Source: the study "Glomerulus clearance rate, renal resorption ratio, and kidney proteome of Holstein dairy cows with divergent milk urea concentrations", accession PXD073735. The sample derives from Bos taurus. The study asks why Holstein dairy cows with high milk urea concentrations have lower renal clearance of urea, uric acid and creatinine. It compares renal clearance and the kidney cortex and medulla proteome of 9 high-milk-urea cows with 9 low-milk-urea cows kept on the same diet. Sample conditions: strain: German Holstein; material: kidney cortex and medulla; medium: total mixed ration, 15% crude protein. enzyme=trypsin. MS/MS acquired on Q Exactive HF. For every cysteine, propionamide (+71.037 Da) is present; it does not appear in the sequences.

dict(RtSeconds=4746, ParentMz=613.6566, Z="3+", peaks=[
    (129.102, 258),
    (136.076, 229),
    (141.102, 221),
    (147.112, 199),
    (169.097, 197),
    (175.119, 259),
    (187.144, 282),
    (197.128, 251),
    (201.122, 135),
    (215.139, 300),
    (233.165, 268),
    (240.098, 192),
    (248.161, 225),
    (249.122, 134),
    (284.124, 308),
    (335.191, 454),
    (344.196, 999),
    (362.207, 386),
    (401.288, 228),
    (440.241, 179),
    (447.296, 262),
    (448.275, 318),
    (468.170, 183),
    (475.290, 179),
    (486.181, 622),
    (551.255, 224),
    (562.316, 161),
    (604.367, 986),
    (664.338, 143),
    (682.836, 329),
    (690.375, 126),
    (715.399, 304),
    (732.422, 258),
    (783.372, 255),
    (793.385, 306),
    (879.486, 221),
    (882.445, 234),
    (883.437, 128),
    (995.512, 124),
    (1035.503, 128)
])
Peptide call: ITFIPADSDFQGVLSTK - very strong, 99%
Formula: C84H131N19O27 | Theoretical neutral mass: 1837.9462 Da | Precursor mass error: +1.0 ppm | Cleavages seen: 10 of 16 | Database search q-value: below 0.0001 | Residues whose order the peaks leave open: I1-T2, P5-D9, G12-V13
Interpreted peaks: 147.112 -> y1, 248.161 -> y2, 335.191 -> y3, 448.275 -> y4, 604.367 -> y6, 732.422 -> y7, 879.486 -> y8, 682.836 -> y13^2, 215.139 -> b2, 362.207 -> b3, 475.290 -> b4, 129.102 -> y1-H2O, 715.399 -> y7-NH3, 197.128 -> b2-H2O, 344.196 -> b3-H2O, 187.144 -> a2, 447.296 -> a4, 141.102 -> int. PA-CO, 169.097 -> int. PA, 201.122 -> int. LS, 249.122 -> int. TF, 284.124 -> int. PAD, 486.181 -> int. PADSD